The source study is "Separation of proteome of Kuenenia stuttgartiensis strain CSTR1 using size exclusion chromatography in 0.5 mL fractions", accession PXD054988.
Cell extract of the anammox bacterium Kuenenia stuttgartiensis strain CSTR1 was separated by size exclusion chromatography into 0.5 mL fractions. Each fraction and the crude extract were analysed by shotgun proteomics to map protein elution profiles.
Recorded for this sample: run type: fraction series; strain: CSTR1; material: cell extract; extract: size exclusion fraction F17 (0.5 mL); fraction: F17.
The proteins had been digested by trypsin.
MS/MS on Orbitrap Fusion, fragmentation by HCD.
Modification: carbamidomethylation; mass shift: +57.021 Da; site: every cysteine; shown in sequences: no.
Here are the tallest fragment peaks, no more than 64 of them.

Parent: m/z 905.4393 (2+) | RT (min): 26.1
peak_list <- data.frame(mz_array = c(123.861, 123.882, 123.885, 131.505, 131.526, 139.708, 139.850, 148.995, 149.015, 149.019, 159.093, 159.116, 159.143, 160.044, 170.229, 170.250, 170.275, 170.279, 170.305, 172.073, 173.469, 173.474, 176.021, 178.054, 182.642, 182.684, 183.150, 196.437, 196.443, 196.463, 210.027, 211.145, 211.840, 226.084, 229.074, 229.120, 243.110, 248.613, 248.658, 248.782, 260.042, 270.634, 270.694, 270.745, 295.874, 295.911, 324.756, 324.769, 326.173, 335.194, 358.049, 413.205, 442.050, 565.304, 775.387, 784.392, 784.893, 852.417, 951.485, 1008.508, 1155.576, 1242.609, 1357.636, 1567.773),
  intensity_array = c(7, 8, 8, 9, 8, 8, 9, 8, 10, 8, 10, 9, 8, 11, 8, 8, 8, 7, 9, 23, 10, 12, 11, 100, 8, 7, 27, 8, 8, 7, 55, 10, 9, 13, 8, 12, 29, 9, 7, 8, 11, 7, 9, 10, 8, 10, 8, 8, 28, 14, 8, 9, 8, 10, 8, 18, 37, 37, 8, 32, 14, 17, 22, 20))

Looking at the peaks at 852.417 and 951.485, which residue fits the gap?
The residue matching the gap of 99.068 is valine (V), residue mass 99.068.

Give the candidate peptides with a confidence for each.
1. NGAPIDSFGVGTEMVTSK | 0.99

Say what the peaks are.
172.073 b2, 226.084 b3-NH3, 243.110 b3, 326.173 PID internal, 335.194 y3, 413.205 PIDS internal, 565.304 y5, 775.387 y15-H2O^2+, 784.392 y15^2+, 852.417 y8, 951.485 y9, 1008.508 y10, 1155.576 y11, 1242.609 y12, 1357.636 y13, 1567.773 y15

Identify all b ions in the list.
b2 and b3.